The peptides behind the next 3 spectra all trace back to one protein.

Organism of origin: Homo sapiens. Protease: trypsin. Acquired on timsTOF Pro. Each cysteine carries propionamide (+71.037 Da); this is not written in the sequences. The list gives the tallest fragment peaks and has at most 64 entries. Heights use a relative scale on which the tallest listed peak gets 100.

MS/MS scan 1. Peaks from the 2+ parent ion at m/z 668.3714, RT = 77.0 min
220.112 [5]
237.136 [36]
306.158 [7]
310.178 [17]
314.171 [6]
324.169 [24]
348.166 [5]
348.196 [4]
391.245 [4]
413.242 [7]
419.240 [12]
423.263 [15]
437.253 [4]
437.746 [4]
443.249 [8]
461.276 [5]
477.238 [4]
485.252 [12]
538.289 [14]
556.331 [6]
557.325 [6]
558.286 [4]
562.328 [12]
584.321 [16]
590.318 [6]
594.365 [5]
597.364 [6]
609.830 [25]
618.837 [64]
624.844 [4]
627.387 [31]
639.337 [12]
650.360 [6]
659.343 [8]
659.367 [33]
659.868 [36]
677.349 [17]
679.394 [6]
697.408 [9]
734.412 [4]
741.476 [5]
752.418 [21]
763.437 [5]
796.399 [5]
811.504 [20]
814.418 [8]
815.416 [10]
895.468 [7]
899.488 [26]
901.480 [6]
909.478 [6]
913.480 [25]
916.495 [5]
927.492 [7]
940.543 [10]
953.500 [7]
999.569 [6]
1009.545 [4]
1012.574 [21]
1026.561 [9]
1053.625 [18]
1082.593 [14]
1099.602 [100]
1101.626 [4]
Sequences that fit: {"VHSLFLTDLYK": "very strong, 99%"}
Identified fragments:
- y9, 1099.602
- y10++, 618.837
- precursor-NH3++, 659.868
- b2, 237.136
- precursor-H2O++, 659.367
- y7, 899.488
- y10-H2O++, 609.830
- b8, 913.480
- b3, 324.169
- y8, 1012.574
- y6, 752.418
- y2, 310.178
- b5, 584.321
- y3, 423.263
- y4, 538.289
- y9-NH3, 1082.593
- b4-H2O, 419.240
- int HSLF, 485.252
- y5, 639.337
- b6, 697.408
- b9, 1026.561
- int LTDL, 443.249
- b3-H2O, 306.158
- b8-H2O, 895.468
- b6-H2O, 679.394
- int SLFL, 461.276
- int SLF, 348.196
- b4, 437.253
- int FLTD, 477.238
- y6-H2O, 734.412

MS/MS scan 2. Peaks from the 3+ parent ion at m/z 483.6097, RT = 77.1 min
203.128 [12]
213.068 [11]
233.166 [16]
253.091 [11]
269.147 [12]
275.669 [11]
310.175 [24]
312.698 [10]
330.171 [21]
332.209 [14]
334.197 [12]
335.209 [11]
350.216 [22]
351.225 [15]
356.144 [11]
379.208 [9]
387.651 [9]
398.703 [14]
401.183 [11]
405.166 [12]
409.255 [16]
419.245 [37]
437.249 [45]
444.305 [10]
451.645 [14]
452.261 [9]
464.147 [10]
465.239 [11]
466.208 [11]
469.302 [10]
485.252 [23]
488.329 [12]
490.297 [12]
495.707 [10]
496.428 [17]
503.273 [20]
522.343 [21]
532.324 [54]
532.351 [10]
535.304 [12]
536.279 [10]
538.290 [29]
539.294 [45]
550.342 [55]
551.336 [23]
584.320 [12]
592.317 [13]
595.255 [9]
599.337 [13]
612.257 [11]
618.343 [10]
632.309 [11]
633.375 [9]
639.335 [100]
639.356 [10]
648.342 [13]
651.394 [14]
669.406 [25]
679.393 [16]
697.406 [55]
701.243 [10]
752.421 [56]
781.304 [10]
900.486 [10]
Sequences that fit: {"LVHSLFLTDLYK": "very strong, 99%"}
Identified fragments:
- y5, 639.335
- y6, 752.421
- b6, 697.406
- b5, 550.342
- b5-H2O, 532.324
- b4, 437.249
- b4-H2O, 419.245
- y4, 538.290
- a6, 669.406
- y2, 310.175
- int HSLF, 485.252
- b3, 350.216
- a5, 522.343
- b6-H2O, 679.393
- a4, 409.255
- b3-H2O, 332.209
- b5++, 275.669

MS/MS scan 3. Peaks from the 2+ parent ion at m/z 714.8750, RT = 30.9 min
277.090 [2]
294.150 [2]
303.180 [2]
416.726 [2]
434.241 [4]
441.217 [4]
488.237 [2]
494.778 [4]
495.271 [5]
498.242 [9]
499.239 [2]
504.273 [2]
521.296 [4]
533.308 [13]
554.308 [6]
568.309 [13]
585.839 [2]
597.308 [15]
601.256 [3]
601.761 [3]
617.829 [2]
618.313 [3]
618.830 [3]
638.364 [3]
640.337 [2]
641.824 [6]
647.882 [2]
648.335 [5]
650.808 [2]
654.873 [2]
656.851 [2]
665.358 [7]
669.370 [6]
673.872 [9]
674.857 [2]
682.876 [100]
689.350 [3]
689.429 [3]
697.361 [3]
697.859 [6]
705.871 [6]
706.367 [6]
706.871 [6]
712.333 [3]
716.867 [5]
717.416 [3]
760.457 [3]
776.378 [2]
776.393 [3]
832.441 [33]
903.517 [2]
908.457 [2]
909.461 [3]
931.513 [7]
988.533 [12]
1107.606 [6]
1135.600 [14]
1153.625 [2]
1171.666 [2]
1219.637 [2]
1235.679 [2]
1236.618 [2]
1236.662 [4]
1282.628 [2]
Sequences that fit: {"GHGLRPVDVGFM(ox)K": "very strong, 99%"}
Identified fragments:
- precursor-CH4SO++, 682.876
- b8, 832.441
- y5, 597.308
- b11, 1135.600
- b11++, 568.309
- y5-CH4SO, 533.308
- b10, 988.533
- y4, 498.242
- b9, 931.513
- b12++, 641.824
- precursor-NH3++, 706.367
- precursor-NH3++ 13C, 706.871
- a11, 1107.606
- precursor-H2O++, 705.871
- y6-CH4SO, 648.335
- b10++, 494.778
- b5, 521.296
- y3, 441.217
- y4-CH4SO, 434.241
- b7, 717.416
- y6, 712.333
- y11++, 617.829
- a9, 903.517
- y2, 294.150
- y8, 908.457
- b5-NH3, 504.273
- b8++, 416.726
- y11-CH4SO++, 585.839
- b12, 1282.628

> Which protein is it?
Septin-5 (SEPTIN5, Q99719).

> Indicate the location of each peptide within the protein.
LVHSLFLTDLYK (60-71), VHSLFLTDLYK (61-71), GHGLRPVDVGFMK (164-176).

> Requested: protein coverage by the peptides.
7% coverage, from 25 of 369 residues.